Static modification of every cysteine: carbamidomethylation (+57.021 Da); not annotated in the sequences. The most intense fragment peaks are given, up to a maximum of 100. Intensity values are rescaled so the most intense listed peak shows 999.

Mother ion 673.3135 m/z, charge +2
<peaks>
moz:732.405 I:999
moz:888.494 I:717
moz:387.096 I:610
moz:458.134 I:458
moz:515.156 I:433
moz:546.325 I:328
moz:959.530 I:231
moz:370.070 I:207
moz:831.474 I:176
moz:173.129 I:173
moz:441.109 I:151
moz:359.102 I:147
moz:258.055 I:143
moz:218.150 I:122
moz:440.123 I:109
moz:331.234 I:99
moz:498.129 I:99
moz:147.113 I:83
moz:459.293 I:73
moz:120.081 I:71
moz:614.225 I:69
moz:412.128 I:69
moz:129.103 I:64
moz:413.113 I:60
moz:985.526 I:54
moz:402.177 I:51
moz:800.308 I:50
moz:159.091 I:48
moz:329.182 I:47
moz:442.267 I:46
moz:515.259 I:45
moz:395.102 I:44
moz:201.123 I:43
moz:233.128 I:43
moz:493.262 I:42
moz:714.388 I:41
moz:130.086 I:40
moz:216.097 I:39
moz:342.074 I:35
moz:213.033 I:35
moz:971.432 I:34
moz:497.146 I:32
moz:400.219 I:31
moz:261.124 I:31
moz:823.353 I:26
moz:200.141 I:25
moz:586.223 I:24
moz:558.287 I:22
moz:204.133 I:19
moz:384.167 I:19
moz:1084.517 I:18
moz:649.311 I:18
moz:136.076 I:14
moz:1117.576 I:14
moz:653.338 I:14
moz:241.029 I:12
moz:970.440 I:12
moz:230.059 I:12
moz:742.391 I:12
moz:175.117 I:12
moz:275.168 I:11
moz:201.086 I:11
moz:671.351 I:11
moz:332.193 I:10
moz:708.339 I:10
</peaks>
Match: CN[Ammonia-loss]EAGVWSQLAK (prob. 75%)
Measured neutral mass: 1344.612 Da
What each peak is: {"147.113": "y1", "218.150": "y2", "331.234": "y3", "459.293": "y4", "546.325": "y5", "732.405": "y6", "831.474": "y7", "888.494": "y8", "959.530": "y9", "258.055": "b2", "387.096": "b3", "458.134": "b4", "515.156": "b5", "614.225": "b6", "800.308": "b7", "129.103": "y1-H2O", "130.086": "y1-NH3", "200.141": "y2-H2O", "201.123": "y2-NH3", "442.267": "y4-NH3", "714.388": "y6-H2O", "241.029": "b2-NH3", "370.070": "b3-NH3", "440.123": "b4-H2O", "441.109": "b4-NH3", "497.146": "b5-H2O", "498.129": "b5-NH3", "230.059": "a2", "359.102": "a3", "201.086": "internal EA", "216.097": "internal SQ", "329.182": "internal SQL", "384.167": "internal WSQ-H2O", "400.219": "internal SQLA", "402.177": "internal WSQ", "515.259": "internal WSQL", "159.091": "immonium W"}

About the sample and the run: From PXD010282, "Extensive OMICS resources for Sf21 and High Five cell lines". The study covers Spodoptera frugiperda and Trichoplusia ni. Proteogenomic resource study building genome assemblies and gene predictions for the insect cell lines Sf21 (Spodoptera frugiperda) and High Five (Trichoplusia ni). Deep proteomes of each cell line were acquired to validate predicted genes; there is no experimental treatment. Sample details: strain: High Five; material: cells; extract: tryptic peptides, high pH reversed-phase prefractionated; method: MaxQuant Andromeda peak list, HCD FTMS. The sample was digested using trypsin. Fragment m/z values are singly charged equivalents where a charge could be assigned, and as recorded otherwise.